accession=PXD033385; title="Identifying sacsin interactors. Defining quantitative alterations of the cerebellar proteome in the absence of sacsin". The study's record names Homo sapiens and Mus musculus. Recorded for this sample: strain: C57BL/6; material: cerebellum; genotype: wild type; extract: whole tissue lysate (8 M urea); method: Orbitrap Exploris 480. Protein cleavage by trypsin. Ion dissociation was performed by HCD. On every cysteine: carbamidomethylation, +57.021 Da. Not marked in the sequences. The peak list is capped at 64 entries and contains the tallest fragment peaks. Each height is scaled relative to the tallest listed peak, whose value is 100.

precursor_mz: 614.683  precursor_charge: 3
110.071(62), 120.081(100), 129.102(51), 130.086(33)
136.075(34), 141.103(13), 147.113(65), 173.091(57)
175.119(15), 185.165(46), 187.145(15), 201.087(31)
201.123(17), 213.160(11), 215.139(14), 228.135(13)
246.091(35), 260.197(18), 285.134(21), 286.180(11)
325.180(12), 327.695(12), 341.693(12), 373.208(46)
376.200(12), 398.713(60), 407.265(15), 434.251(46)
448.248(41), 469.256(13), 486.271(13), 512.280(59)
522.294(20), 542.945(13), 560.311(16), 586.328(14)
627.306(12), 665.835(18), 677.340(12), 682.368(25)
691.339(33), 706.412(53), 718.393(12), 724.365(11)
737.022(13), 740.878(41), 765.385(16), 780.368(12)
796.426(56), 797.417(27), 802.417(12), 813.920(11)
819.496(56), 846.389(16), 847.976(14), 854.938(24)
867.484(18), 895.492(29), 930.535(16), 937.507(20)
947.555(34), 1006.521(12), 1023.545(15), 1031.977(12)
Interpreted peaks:
147.113: y1
260.197: y2
407.265: y3
522.294: y4
706.412: y6
819.496: y7
947.555: y8
285.134: b2
341.693: b5 2+
796.426: b6
398.713: b6 2+
895.492: b7
448.248: b7 2+
1023.545: b8
512.280: b8 2+
718.393: b12 2+
129.102: y1-H2O
130.086: y1-NH3
930.535: y8-NH3
1006.521: b8-NH3
560.311: b9-NH3 2+
228.135: int VQ
110.071: H immonium
120.081: F immonium
Peptide call: FHRLQNVQIALDFLK
Posterior probability: 99%
Share of listed intensity explained: 51%; Bonds covered: 10 of 14; Order taken from the database: F1-H2, R3-Q5, A10-L11